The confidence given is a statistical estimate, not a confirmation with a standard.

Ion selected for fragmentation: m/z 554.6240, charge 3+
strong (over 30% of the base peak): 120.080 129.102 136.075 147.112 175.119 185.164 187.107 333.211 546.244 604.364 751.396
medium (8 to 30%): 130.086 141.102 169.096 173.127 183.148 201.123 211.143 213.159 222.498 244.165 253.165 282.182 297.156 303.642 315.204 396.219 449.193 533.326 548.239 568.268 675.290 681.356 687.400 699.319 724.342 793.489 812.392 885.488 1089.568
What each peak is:
- y1 +K, 147.112
- y2 +K(+58.01), 333.211
- y4 +TV, 533.326
- y5 +A, 604.364
- y6 +M(+15.99), 751.396
- b2 +LP, 211.143
- b3 +A, 282.182
- b8, 681.356
- b9 +M, 812.392
- y1-H2O, 129.102
- y1-NH3, 130.086
- y2-H2O, 315.204
- y6-CH4SO, 687.400
- a2, 183.148
- internal PAAG, 297.156
- internal PAAGV, 396.219
Ranked matches:
#1 LPAAGVGDMVM(+15.99)ATVK(+58.01)K (0.75)
#2 anything else (0.25)

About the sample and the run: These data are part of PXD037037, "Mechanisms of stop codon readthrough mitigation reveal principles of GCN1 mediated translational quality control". Species in the dataset: Caenorhabditis elegans and Homo sapiens. The sample was digested using trypsin. The spectra come from Q Exactive HF, and fragmentation was by HCD.